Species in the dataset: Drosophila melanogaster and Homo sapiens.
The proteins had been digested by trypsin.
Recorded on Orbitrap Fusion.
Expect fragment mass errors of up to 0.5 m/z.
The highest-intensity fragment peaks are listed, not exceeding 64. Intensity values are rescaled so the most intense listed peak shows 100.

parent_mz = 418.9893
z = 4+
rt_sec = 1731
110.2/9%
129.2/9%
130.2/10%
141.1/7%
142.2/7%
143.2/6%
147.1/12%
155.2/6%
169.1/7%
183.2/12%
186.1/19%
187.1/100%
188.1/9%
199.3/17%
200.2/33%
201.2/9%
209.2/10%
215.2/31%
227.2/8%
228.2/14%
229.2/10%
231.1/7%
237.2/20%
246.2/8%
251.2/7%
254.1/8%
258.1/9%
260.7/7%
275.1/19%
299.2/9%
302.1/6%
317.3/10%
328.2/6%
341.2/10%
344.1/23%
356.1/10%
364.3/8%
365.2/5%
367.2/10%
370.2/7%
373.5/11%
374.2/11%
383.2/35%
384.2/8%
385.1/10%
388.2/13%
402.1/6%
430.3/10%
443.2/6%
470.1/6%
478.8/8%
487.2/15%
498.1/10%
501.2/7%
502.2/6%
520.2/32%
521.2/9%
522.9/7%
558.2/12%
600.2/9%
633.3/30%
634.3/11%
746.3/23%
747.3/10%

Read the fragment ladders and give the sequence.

The precursor ion (m/z 418.9893, charge 4+) has a neutral mass of 1671.928 Da.

Reading from the C-terminal end, the y series starts at water plus a proton (19.018):
y1 147.1: +128.1 = K/Q
y2 246.2: +99.1 = V
y3 383.2: +137.0 = H
y4 520.2: +137.0 = H
y5 633.3: +113.1 = L/I
y6 746.3: +113.0 = L/I
Step from the final y ion to the whole peptide (MH+): 926.6 = a stretch of undetermined residues

b ions: N-terminus first, starting mass one proton (1.007):
b2 215.2: +214.2 = a gap, perhaps D + V, or L/I + T
b3 328.2: +113.0 = L/I
b4 443.2: +115.0 = D
b5 558.2: +115.0 = D

Between the cleavages of b 558.2 and y 746.3, by the precursor mass: 369.4 = a stretch of undetermined residues

So far the sequence reads (214.2 Da)LDD(369.4 Da)LLHHV(K/Q), with masses in place of the unread parts. I and L are not distinguished.

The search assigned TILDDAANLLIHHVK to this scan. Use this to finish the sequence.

The gap of 214.2 is TI, calculated 214.132.
The gap of 369.4 is AANL, calculated 369.201.
The peptide's calculated mass is 1671.931 Da.

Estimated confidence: 99%
What each peak is:
147.1 y1
246.2 y2
383.2 y3
520.2 y4
260.7 y4(2+)
633.3 y5
317.3 y5(2+)
746.3 y6
430.3 y7(2+)
487.2 y8(2+)
522.9 y9(2+)
215.2 b2
328.2 b3
443.2 b4
558.2 b5
187.1 a2
384.2 y3 13C
521.2 y4 13C
634.3 y5 13C
747.3 y6 13C